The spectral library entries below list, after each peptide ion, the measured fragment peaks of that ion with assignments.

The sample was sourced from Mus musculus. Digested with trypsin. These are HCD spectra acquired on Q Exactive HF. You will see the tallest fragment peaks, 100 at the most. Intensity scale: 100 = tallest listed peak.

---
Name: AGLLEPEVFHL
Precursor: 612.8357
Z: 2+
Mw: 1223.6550
masses: [120.081, 129.102, 130.050, 130.065, 130.086, 133.086, 136.076, 143.118, 147.113, 156.076, 157.134, 159.091, 166.053, 166.086, 167.082, 169.133, 171.113, 173.128, 175.119, 180.102, 182.081, 183.113, 183.149, 184.108, 185.165, 187.072, 187.144, 191.118, 197.129, 199.108, 199.181, 201.124, 209.092, 211.144, 212.103, 213.087, 213.160, 214.156, 215.139, 217.135, 219.113, 227.102, 227.176, 228.135, 229.118, 242.150, 243.133, 245.130, 249.090, 251.149, 257.141, 258.108, 261.126, 263.139, 269.161, 272.160, 275.208, 276.170, 277.118, 283.144, 284.197, 285.134, 298.175, 300.155, 310.213, 313.089, 313.154, 325.187, 326.171, 327.239, 343.198, 355.070, 355.234, 357.069, 360.154, 371.200, 373.224, 384.201, 385.245, 409.209, 416.229, 424.181, 437.202, 441.164, 445.244, 456.280, 473.240, 515.303, 519.328, 582.304, 610.298, 628.310, 684.333, 732.338, 741.394, 796.339, 852.429, 870.432, 871.417, 983.525]
heights: [100, 30, 4, 8, 6, 10, 29, 13, 8, 5, 4, 8, 4, 6, 5, 6, 15, 7, 13, 4, 4, 7, 6, 4, 5, 5, 4, 7, 20, 4, 23, 23, 4, 6, 14, 12, 4, 6, 55, 8, 4, 16, 10, 5, 16, 56, 21, 8, 4, 9, 4, 5, 4, 10, 64, 4, 7, 5, 4, 6, 6, 21, 5, 31, 5, 11, 4, 7, 29, 14, 10, 8, 6, 11, 6, 18, 10, 5, 4, 4, 27, 4, 6, 5, 6, 6, 8, 9, 18, 11, 18, 7, 5, 4, 46, 5, 18, 6, 4, 5]
ion: ["imm(F)", null, null, null, null, null, null, null, null, null, null, null, null, null, null, null, null, null, null, null, null, null, null, null, null, null, null, null, null, null, null, null, null, null, null, null, null, "a3", null, null, null, null, null, null, null, "b3", null, null, null, "y2-H2O", null, null, null, null, "y2", null, null, null, null, null, "int GLL", null, null, null, null, null, null, null, "int PEV", "a4", null, null, "b4", null, null, "y6 2+", null, "int VFH", null, null, "y3", null, null, null, null, null, "int PEVF", "y4", null, null, "int PEVFH", null, null, null, "y6", null, "y7-H2O", "y7", null, "y8"]
ID confidence: very high, 99%

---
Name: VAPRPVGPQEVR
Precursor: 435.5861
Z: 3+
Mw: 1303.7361
masses: [129.103, 130.087, 136.075, 143.107, 143.118, 147.113, 156.077, 158.093, 167.045, 169.134, 171.113, 175.119, 185.056, 185.104, 187.144, 194.130, 195.113, 203.066, 211.647, 237.135, 246.181, 254.161, 267.109, 274.187, 288.203, 306.161, 314.675, 366.711, 403.230, 431.232, 450.282, 507.306, 510.782, 514.259, 519.296, 531.289, 559.311, 567.823, 603.342, 612.226, 628.338, 685.361, 861.462, 881.481, 932.510]
heights: [23, 13, 6, 4, 49, 15, 4, 4, 4, 7, 20, 25, 20, 8, 8, 12, 9, 4, 8, 11, 27, 40, 5, 41, 9, 8, 10, 4, 8, 5, 5, 19, 5, 6, 6, 9, 7, 100, 21, 5, 5, 5, 13, 39, 6]
ion: [null, null, null, null, "a2", null, null, "y1-NH3", null, null, "b2", "y1", null, null, null, null, null, null, null, null, null, "int PR", null, "y2", null, "y5-NH3 2+", "y5 2+", null, "y3", null, "int PRPV", "int PRPVG", "y9-NH3 2+", "y4-NH3", "y9 2+", "y4", "y10-NH3 2+", "y10 2+", "y11 2+", null, "y5", "y6", null, "y8", null]
ID confidence: very high, 99%

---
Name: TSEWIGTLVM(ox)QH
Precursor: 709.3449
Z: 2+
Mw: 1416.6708
masses: [120.081, 129.103, 130.051, 130.065, 130.087, 132.081, 136.076, 141.102, 143.082, 143.118, 147.113, 155.082, 156.077, 157.061, 157.134, 159.077, 159.092, 161.092, 169.098, 169.134, 170.060, 171.077, 171.113, 173.129, 175.072, 175.119, 183.113, 183.150, 185.056, 185.092, 185.165, 187.144, 189.087, 197.129, 199.072, 199.181, 200.140, 201.103, 201.124, 203.066, 203.139, 211.144, 213.088, 213.160, 215.139, 217.082, 225.099, 226.120, 226.155, 227.176, 229.118, 230.077, 235.122, 240.134, 242.150, 243.135, 244.166, 251.151, 253.131, 254.150, 256.111, 258.143, 266.124, 266.187, 267.109, 270.123, 272.177, 274.119, 284.136, 285.134, 288.135, 298.117, 300.120, 302.151, 316.153, 318.129, 330.146, 367.172, 387.189, 392.182, 393.184, 403.163, 431.170, 458.239, 466.242, 476.215, 504.210, 506.268, 530.242, 686.422, 737.396, 744.397, 783.385, 789.336, 801.394, 845.481, 914.484, 975.421, 1032.439, 1145.536]
heights: [76, 78, 14, 33, 19, 12, 65, 8, 9, 13, 25, 8, 36, 8, 8, 8, 100, 12, 9, 13, 7, 31, 9, 31, 16, 48, 11, 22, 9, 8, 15, 13, 19, 12, 12, 24, 10, 26, 29, 8, 7, 12, 8, 8, 16, 13, 11, 8, 10, 20, 17, 10, 12, 9, 9, 8, 19, 9, 11, 12, 10, 10, 9, 10, 17, 8, 15, 8, 15, 12, 9, 8, 40, 15, 7, 22, 8, 16, 17, 10, 13, 8, 24, 35, 9, 12, 15, 9, 13, 29, 23, 9, 10, 20, 32, 9, 10, 8, 17, 10]
ion: [null, null, null, null, null, null, null, null, null, null, null, null, "y1", null, null, null, "imm(W)", "a2", null, null, null, "b2-H2O", null, null, null, null, null, null, null, null, null, null, "b2", null, null, null, null, null, null, null, null, null, null, null, null, null, null, null, null, null, null, null, null, null, null, null, null, null, null, null, null, null, "y2-H2O", null, "y2-NH3", null, null, null, "y2", null, null, null, "b3-H2O", null, null, "b3", null, "y3-CH4SO", null, null, null, "int SEW", "y3", "int WIGT", "y4-CH4SO", "a4", "b4", null, "y4", null, "y7-CH4SO", null, "y7-H2O", null, "y7", null, "y8", null, null, null]
ID confidence: very high, 99%

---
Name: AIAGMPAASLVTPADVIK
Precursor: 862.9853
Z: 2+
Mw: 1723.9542
masses: [120.081, 129.066, 129.102, 130.086, 136.076, 141.102, 143.118, 147.113, 157.134, 159.092, 169.097, 171.113, 173.128, 175.119, 185.129, 185.165, 186.123, 187.144, 195.149, 197.129, 200.139, 201.123, 212.103, 213.160, 215.139, 223.144, 226.119, 228.134, 233.129, 235.118, 240.134, 242.150, 243.130, 248.160, 256.128, 260.107, 260.197, 261.124, 263.142, 268.165, 270.145, 284.124, 285.192, 294.181, 297.192, 303.149, 309.157, 313.187, 315.168, 325.187, 327.166, 331.144, 332.194, 339.203, 351.202, 360.192, 368.230, 383.191, 399.210, 403.197, 410.279, 416.240, 422.241, 438.272, 440.252, 444.227, 457.245, 460.218, 463.233, 473.279, 474.278, 484.247, 490.190, 496.278, 502.266, 530.301, 539.320, 545.304, 556.310, 573.300, 574.315, 592.275, 601.338, 640.368, 641.375, 642.382, 686.392, 743.431, 792.394, 842.497, 907.417, 955.594, 1023.570, 1036.455, 1042.616, 1113.653, 1149.545, 1150.549, 1248.615, 1281.743]
heights: [22, 8, 30, 11, 35, 14, 10, 18, 22, 7, 21, 7, 7, 18, 19, 17, 6, 62, 18, 11, 9, 12, 7, 12, 17, 29, 15, 8, 82, 8, 22, 16, 10, 8, 10, 17, 7, 100, 8, 14, 16, 10, 9, 18, 16, 7, 7, 46, 9, 17, 10, 30, 15, 9, 14, 52, 34, 12, 7, 10, 10, 9, 9, 18, 13, 8, 7, 53, 14, 7, 8, 6, 9, 6, 7, 7, 10, 7, 9, 21, 8, 10, 16, 8, 9, 47, 6, 27, 11, 22, 13, 6, 8, 16, 16, 10, 19, 22, 13, 48]
ion: [null, null, "y1-H2O", "y1-NH3", null, null, null, "y1", "a2", null, null, null, null, null, "b2", null, null, null, null, null, null, null, null, null, null, null, null, null, null, null, null, null, null, null, null, null, "y2", null, null, null, null, null, "a4", null, null, null, null, "b4", null, null, null, null, null, null, null, null, null, null, null, null, null, null, null, null, null, "b5", null, null, null, null, null, null, null, null, null, null, null, null, null, null, null, null, null, null, "y13 2+", "y6", null, "y7", null, "y8", null, null, null, null, "y10", "y11", null, null, null, "y13"]
ID confidence: very high, 98%

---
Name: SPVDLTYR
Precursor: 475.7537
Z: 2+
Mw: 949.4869
masses: [120.081, 129.066, 129.102, 130.050, 136.076, 143.118, 144.081, 145.097, 147.076, 147.113, 157.097, 159.076, 165.054, 169.133, 173.092, 173.128, 175.119, 182.081, 185.092, 187.071, 187.108, 197.128, 201.123, 207.113, 209.104, 226.119, 229.118, 237.123, 244.128, 265.119, 266.150, 272.172, 277.118, 284.160, 292.135, 294.145, 308.160, 310.145, 312.156, 321.156, 326.170, 338.181, 399.187, 414.215, 422.203, 432.235, 435.202, 439.230, 552.314, 639.327, 650.309, 657.339, 667.341, 766.409, 863.454]
heights: [56, 6, 28, 51, 30, 8, 7, 9, 45, 6, 66, 7, 6, 45, 8, 5, 33, 9, 39, 5, 6, 25, 7, 6, 6, 10, 6, 5, 13, 4, 7, 4, 5, 6, 4, 5, 6, 4, 12, 8, 12, 7, 6, 14, 5, 14, 6, 19, 49, 8, 6, 11, 100, 60, 7]
ion: [null, null, null, null, "imm(Y)", null, null, null, null, null, "a2", null, null, "int PV-CO", null, null, "y1", null, "b2", null, null, "int PV", "int DL-CO", null, null, null, "int DL", "int TY-CO", null, "int TY", "b3-H2O", null, null, "b3", null, null, null, null, "int PVD", "y2-NH3", null, "y2", "b4", null, "y3-NH3", "y7 2+", null, "y3", "y4", null, "y5-NH3", null, "y5", "y6", "y7"]
ID confidence: high, 90%

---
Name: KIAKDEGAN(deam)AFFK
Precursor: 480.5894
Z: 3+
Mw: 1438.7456
masses: [120.081, 129.102, 130.065, 130.086, 136.076, 141.102, 143.118, 145.060, 147.113, 155.081, 155.118, 156.077, 157.098, 157.134, 159.076, 159.092, 173.129, 175.119, 183.113, 183.149, 185.092, 185.165, 187.072, 187.145, 197.165, 199.108, 200.139, 201.123, 215.139, 225.160, 226.118, 231.124, 234.644, 242.185, 244.130, 248.653, 249.159, 258.108, 260.196, 272.125, 276.169, 288.203, 294.180, 304.161, 305.674, 313.224, 341.182, 355.160, 358.212, 359.239, 441.248, 509.255, 512.288, 561.334, 564.271, 599.786, 610.349, 627.313, 690.381, 731.408, 746.413, 747.425, 755.371, 946.394, 947.397, 948.395, 999.457]
heights: [40, 100, 3, 18, 13, 2, 3, 3, 19, 3, 5, 3, 3, 4, 4, 6, 9, 15, 3, 3, 3, 12, 3, 11, 9, 6, 6, 4, 3, 3, 4, 3, 4, 3, 5, 2, 4, 3, 5, 3, 3, 3, 15, 17, 2, 3, 2, 3, 3, 4, 5, 5, 11, 4, 3, 3, 8, 9, 4, 4, 8, 3, 5, 5, 8, 9, 4]
ion: ["imm(F)", "y1-H2O", null, "y1-NH3", null, null, null, null, "y1", null, null, null, null, null, null, null, null, null, null, null, null, null, null, null, null, null, null, null, null, "b2-NH3", null, null, null, "b2", null, null, null, "int EGA", null, null, "y2-H2O", null, "y2", null, null, "b3", null, null, null, null, "y3", null, "y4", null, "y10 2+", "y11 2+", null, "y5", null, null, null, null, "y7", null, null, null, null]
ID confidence: very high, 99%